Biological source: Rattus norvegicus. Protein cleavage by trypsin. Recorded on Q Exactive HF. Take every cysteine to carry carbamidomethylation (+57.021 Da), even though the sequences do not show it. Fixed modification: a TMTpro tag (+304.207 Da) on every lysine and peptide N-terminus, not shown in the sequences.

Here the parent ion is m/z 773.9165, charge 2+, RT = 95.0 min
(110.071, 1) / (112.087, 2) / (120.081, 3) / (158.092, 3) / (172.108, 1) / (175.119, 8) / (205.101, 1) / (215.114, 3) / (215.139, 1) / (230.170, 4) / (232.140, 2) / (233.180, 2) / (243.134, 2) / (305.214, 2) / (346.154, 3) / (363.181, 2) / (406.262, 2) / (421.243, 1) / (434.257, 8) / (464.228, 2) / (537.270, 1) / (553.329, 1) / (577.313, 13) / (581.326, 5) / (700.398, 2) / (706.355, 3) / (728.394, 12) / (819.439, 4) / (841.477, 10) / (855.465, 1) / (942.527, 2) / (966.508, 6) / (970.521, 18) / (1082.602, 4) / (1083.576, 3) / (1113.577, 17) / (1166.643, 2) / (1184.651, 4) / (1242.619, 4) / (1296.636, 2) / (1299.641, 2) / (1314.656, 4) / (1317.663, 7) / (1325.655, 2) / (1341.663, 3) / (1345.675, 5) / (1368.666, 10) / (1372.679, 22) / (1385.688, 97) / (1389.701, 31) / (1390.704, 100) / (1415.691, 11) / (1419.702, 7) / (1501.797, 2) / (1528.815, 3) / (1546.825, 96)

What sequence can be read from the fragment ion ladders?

Taking the precursor at m/z 773.9165 with its charge of 2+, we get a neutral mass of 1545.818 Da.

The y ions, taken from the C-terminus, build up from water plus a proton (19.018):
y1 175.119: +156.101 = R
y2 232.140: +57.021 = G
y3 363.181: +131.041 = M
y4 464.228: +101.047 = T
y5 577.313: +113.085 = L/I
y6 706.355: +129.042 = E
y7 819.439: +113.084 = L/I
y8 966.508: +147.069 = F
y9 1113.577: +147.069 = F
Spacing between the final y ion and MH+: 433.25 = E with the terminal +304.21

Reading from the N-terminal end, the b series starts at a proton (1.007):
b1 434.257: +433.250 = E with the terminal +304.21
b2 581.326: +147.069 = F
b3 728.394: +147.068 = F
b4 841.477: +113.083 = L/I
b5 970.521: +129.044 = E
b7 1184.651: +214.130 = possibly L/I + T
Going from the last b ion to the whole peptide (MH+ minus water): 344.16 = an unassigned stretch

Record: peptide EFFLELTMGR, matched; mass 1545.819 Da, calculated. Caveat: nothing in these steps tells L from I.

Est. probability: 99%
Peak annotations: y1 175.119 | y2 232.140 | y3 363.181 | y4 464.228 | y5 577.313 | y6 706.355 | y7 819.439 | y8 966.508 | y9 1113.577 | b1 434.257 | b2 581.326 | b3 728.394 | b4 841.477 | b5 970.521 | b7 1184.651 | y1-NH3 158.092 | y2-NH3 215.114 | y3-NH3 346.154 | b7-H2O 1166.643 | a1 406.262 | a2 553.329 | a3 700.398 | a5 942.527 | precursor 1546.825 | internal-FFLE 537.270 | imm R-NH3 112.087 | imm F 120.081 | tag ion 305.214